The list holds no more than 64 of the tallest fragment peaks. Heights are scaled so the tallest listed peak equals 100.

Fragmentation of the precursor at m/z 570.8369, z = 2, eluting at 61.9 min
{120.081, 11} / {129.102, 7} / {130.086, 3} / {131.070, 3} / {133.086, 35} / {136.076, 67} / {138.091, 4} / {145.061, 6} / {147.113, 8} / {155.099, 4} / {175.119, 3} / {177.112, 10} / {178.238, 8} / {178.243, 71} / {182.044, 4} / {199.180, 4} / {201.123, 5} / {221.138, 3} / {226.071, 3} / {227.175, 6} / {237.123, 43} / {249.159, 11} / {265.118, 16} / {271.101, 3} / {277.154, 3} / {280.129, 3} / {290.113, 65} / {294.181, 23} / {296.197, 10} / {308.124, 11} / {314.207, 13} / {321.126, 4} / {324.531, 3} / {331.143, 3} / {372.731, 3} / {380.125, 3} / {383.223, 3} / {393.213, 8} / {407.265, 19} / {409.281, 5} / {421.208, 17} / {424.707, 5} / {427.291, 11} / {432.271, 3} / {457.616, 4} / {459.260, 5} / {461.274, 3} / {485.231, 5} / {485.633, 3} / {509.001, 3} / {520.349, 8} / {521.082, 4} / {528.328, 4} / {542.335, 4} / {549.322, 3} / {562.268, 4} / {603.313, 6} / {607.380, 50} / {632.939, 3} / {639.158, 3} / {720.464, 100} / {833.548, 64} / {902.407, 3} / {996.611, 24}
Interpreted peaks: [(147.113, "y1 +K"), (294.181, "y2 +F"), (407.265, "y3 +L"), (520.349, "y4 +I"), (607.380, "y5 +S"), (720.464, "y6 +I"), (833.548, "y7 +I"), (996.611, "y8 +Y"), (145.061, "b1 +(+43.01)-T"), (308.124, "b2 +Y"), (421.208, "b3 +I"), (129.102, "y1-H2O"), (130.086, "y1-NH3"), (277.154, "y2-NH3"), (290.113, "b2-H2O"), (603.313, "b5-H2O"), (280.129, "a2"), (393.213, "a3"), (199.180, "int(II-CO)"), (201.123, "int(IS)"), (227.175, "int(II)"), (296.197, "int(IIS-H2O)"), (314.207, "int(IIS)"), (427.291, "int(IISI)"), (461.274, "int(SILF)"), (120.081, "immonium F"), (136.076, "immonium Y")]
Assignment: (+43.01)-TYIISILFK
Probability correct: 45%
Also possible: (+43.01)-TYLLSLIFK (prob. 45%)
These differ only by I and L, which have the same mass.
Observed mass: 1139.659 Da

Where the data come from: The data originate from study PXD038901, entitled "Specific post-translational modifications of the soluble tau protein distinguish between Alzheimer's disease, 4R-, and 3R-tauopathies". In terms of species, the sample is from Homo sapiens. Conditions of this sample: material: post mortem brain cortex. Protease for the digest: trypsin. Measured on Orbitrap Fusion Lumos (HCD).